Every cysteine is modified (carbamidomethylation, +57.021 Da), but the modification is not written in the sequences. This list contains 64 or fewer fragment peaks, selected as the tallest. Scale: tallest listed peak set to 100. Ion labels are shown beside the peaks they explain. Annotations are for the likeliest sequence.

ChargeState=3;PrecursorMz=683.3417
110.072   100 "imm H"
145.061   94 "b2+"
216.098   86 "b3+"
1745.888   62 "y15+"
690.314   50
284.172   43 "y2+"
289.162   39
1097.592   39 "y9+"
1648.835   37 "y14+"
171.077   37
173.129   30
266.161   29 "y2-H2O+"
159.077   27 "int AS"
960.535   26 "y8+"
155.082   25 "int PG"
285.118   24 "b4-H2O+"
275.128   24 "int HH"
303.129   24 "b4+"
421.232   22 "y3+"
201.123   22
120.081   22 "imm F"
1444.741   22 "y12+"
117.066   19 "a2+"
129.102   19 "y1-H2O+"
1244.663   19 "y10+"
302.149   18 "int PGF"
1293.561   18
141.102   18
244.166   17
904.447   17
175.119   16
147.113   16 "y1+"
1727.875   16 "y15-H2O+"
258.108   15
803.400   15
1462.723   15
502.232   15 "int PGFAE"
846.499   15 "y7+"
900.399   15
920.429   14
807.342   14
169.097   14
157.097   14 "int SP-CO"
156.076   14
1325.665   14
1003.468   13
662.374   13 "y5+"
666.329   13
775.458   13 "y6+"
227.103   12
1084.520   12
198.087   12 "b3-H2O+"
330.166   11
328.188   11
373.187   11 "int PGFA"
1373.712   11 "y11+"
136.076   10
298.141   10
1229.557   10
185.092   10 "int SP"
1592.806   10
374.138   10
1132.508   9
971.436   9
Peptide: SGASPGFAEFHNALLQHHK - 0.99
Modified residues: none
Elemental formula: C92H134N28O26
Mass error: +0.4 ppm
Backbone bonds with an ion: 15 of 18
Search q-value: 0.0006
Observed mass: 2047.003 Da

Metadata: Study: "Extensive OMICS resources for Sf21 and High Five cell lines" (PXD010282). Species listed for the study: Spodoptera frugiperda and Trichoplusia ni. Sample conditions: strain: Sf21; material: cells; extract: tryptic peptides, high pH reversed-phase prefractionated; method: MaxQuant Andromeda peak list, HCD FTMS. The digesting enzyme was trypsin. Fragments with a clear isotope pattern were recalculated as singly charged ions.